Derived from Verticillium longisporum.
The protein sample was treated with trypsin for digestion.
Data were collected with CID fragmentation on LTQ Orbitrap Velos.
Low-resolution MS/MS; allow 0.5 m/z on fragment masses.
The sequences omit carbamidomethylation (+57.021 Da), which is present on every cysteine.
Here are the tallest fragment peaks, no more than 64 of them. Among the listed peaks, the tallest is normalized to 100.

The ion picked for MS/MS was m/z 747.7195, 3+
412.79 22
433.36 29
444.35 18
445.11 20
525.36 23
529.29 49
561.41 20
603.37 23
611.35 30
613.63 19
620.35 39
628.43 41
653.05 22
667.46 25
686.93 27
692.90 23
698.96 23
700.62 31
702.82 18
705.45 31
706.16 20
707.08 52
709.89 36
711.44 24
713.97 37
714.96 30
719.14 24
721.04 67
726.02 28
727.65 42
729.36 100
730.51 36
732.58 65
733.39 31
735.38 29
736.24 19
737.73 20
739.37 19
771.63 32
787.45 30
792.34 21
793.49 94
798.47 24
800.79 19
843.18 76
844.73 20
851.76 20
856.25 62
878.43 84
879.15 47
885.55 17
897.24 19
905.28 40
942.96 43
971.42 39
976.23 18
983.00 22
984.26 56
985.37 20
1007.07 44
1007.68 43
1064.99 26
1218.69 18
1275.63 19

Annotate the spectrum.
433.36 (y3 +EER), 787.45 (y6 +QLI), 793.49 (y13^2), 843.18 (y14^2 +V), 878.43 (y15^2 +A), 942.96 (y16^2 +E), 971.42 (y17^2 +G), 1007.07 (y18^2 +A), 1064.99 (y19^2 +D), 792.34 (b15^2), 905.28 (b17^2 +LI), 739.37 (b8-18)

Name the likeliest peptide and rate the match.
LDAGEAVTAHFQITQLIEER - 0.99

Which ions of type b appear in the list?
b15 and b17.